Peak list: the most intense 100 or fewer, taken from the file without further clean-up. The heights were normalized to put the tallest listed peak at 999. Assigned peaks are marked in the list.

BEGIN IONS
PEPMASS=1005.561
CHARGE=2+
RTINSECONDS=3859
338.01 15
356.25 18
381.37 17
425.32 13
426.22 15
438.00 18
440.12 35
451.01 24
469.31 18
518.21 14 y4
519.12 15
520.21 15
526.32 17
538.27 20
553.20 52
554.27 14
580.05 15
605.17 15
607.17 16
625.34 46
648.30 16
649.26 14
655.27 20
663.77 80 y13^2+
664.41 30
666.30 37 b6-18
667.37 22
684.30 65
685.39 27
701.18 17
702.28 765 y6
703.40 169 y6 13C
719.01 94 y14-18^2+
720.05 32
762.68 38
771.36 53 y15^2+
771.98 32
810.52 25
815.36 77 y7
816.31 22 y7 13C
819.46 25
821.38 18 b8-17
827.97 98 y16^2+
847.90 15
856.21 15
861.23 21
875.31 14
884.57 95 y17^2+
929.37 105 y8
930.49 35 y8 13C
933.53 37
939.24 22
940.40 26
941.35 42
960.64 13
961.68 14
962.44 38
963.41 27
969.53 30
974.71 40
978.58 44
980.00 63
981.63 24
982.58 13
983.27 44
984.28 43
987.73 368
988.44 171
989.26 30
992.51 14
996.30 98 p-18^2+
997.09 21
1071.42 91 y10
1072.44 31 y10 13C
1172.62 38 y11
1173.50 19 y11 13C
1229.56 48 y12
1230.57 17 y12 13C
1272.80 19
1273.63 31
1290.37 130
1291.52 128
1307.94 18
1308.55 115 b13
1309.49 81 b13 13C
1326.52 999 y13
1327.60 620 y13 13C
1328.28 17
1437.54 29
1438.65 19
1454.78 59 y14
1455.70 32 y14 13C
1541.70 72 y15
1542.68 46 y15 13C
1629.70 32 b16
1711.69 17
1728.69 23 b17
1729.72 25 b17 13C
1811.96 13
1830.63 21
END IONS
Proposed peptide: ELLLSQPGTAANIPSHVTR[Label:13C(6)]
How sure: 0.99
Lower-ranked matches: none
Elemental formula: C81[13C]6H146N26O28; Monoisotopic mass: 2009.1001 Da; Matched intensity: 63%; Bonds covered: 14 of 18; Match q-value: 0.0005; Source protein: Synaptosomal-associated protein 47 (Snap47, Q8R570); Protein's organism: Mus musculus; Precursor neutral mass: 2009.107 Da

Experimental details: The specimen is from Mus musculus. The sample: strain: TtT/GF; material: cultured cells; silac mix: vehicle (light) and SB431542 TGFβ receptor I inhibitor (heavy); fraction: fraction 15. The protease used was trypsin. Spectra were acquired on LTQ Orbitrap. The fragment scans are low resolution (about ±0.5 m/z).